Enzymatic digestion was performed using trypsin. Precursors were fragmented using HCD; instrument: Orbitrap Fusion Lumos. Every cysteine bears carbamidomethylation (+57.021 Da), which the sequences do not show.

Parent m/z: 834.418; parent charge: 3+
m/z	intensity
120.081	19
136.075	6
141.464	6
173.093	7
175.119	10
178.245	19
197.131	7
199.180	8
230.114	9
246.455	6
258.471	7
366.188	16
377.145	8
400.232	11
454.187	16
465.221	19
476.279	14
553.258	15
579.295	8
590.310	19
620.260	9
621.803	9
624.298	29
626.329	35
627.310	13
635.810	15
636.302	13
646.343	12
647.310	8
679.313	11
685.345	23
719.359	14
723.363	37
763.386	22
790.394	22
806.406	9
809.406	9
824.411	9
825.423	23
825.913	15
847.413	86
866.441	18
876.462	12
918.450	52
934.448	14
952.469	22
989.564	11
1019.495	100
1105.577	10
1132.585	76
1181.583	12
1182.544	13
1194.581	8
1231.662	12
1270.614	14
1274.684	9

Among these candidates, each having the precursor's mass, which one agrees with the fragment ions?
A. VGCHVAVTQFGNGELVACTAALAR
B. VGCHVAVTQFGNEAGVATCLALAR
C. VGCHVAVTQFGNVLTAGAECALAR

C fits best.

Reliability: 99%
Peak labels:
y10: 1019.495
y8: 847.413
y11: 1132.585
y9: 918.450
b7: 723.363
b6: 624.298
b13^2: 685.345
y7: 790.394
b9: 952.469
y5: 590.310
imm F: 120.081
b4: 454.187
b5: 553.258
b12^2: 635.810
b12: 1270.614
y6: 719.359
b9-H2O: 934.448
y12: 1231.662
y1: 175.119
b8: 824.411
b8-H2O: 806.406
internal TQ: 230.114
internal TA: 173.093